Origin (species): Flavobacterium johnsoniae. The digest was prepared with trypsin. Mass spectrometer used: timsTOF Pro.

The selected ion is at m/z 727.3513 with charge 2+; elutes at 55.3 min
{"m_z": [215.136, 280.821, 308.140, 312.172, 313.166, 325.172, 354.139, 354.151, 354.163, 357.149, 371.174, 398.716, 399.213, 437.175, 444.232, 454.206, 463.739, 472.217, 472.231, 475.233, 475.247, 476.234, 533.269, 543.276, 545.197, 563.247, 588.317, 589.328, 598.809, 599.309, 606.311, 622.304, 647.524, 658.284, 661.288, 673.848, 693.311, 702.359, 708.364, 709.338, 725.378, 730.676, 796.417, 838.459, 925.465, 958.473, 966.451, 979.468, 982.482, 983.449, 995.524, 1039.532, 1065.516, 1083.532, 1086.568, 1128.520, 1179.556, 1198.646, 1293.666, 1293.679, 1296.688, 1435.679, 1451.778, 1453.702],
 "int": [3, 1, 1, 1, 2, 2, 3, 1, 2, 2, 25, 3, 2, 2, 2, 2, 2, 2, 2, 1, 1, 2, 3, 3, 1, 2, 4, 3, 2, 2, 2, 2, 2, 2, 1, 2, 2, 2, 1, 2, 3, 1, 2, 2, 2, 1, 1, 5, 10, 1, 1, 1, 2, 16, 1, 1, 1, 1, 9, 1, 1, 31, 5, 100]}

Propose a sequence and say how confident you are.
C[Carbamidomethyl]PITGEAHLYHR
Certainty: confident

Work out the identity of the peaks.
- y2 +HR, 312.172
- y3 +Y, 475.247
- y4 +L, 588.317
- y5 +H, 725.378
- y6 +A, 796.417
- y6²⁺, 398.716
- y7 +E, 925.465
- y8 +G, 982.482
- y9 +T, 1083.532
- y10²⁺ +I, 598.809
- y11 +P, 1293.666
- b3 +C[Carbamidomethyl]PI, 371.174
- b4 +T, 472.217
- b6 +GE, 658.284
- b9 +AHL, 979.468
- y5-NH3, 708.364
- y9-H2O, 1065.516
- y9-H2O²⁺, 533.269
- b4-H2O, 454.206
- parent, 1453.702
- y10²⁺+i, 599.309